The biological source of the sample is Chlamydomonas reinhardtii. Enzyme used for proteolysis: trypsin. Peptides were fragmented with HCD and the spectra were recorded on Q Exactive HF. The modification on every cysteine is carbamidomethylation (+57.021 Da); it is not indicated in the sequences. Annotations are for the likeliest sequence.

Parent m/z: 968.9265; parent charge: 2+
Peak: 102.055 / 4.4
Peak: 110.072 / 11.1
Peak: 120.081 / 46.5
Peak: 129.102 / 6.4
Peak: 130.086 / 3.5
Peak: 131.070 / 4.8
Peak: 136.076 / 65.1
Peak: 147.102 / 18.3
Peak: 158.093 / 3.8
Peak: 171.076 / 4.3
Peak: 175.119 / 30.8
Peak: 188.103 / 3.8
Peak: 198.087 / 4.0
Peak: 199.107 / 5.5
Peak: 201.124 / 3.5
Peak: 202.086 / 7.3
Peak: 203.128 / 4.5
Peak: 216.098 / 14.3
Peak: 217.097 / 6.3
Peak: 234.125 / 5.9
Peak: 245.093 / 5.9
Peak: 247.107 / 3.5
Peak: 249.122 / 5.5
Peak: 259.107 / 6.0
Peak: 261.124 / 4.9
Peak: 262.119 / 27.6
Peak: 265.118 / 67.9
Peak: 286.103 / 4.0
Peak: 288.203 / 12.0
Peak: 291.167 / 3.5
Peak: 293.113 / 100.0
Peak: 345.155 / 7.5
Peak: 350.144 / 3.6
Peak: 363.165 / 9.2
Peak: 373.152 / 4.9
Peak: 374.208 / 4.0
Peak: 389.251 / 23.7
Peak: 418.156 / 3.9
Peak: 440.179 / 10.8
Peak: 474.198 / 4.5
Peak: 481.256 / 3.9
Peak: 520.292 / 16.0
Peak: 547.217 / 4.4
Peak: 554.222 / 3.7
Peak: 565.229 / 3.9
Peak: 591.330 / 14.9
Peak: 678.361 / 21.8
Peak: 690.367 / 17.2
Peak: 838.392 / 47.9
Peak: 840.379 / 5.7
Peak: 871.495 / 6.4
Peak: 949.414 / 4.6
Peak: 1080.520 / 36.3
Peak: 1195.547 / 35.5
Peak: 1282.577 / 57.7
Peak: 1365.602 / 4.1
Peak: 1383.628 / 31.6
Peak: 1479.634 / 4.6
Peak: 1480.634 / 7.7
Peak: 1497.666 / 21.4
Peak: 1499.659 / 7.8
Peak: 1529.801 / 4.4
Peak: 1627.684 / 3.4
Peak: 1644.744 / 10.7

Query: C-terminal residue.
R, that is, arginine.

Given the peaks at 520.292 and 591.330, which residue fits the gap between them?
The difference is 71.038, which corresponds to alanine (A), residue mass 71.037.

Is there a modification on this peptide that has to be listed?
None.

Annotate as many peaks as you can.
175.12 = y1 +R | 288.20 = y2 +L | 389.25 = y3 +T | 520.29 = y4 +M | 591.33 = y5 +A | 678.36 = y6 +S | 838.39 = y7 +C | 1080.52 = y9 +LE | 1195.55 = y10 +D | 1282.58 = y11 +S | 1383.63 = y12 +T | 1497.67 = y13 +N | 1644.74 = y14 +F | 293.11 = b2 +YE | 440.18 = b3 +F | 554.22 = b4 +N | 158.09 = y1-NH3 | 1365.60 = y12-H2O | 1480.63 = y13-NH3 | 265.12 = a2 | 188.10 = internal NT-CO | 198.09 = internal NT-H2O | 216.10 = internal NT | 234.13 = internal FN-CO | 262.12 = internal FN | 345.16 = internal FNT-H2O | 363.17 = internal FNT | 418.16 = internal NTSD | 102.06 = imm. E | 120.08 = imm. F | 136.08 = imm. Y

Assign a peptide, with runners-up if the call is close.
YEFNTSDLECSAMTLR - 99%

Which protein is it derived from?
AAA+ ATPase domain-containing protein (CHLRE_14g627576v5, A0A2K3CYE9), residues 3754 to 3769.

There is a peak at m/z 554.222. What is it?
m/z 554.222 is b4: the first 4 residues (YEFN), charge 1+.

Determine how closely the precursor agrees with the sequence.
Calculated m/z 968.9244 implies an error of +2.2 ppm.